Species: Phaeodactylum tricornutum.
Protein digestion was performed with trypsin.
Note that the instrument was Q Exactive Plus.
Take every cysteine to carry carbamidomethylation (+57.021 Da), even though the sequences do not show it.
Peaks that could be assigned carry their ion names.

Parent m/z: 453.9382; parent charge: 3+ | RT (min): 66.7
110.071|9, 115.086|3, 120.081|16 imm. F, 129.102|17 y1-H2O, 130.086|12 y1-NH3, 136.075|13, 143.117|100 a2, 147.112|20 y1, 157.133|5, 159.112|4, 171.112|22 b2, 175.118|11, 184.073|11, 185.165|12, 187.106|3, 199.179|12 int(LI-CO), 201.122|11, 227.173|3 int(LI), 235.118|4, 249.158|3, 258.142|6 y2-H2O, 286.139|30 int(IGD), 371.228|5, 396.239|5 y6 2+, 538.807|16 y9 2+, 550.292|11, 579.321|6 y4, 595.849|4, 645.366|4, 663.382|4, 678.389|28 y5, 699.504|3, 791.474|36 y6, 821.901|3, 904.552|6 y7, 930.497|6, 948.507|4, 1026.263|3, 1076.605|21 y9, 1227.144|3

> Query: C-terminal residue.
K, lysine.

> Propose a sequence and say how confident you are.
GLIGDIIVRFEK
Probability correct: 0.99

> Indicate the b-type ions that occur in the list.
b2.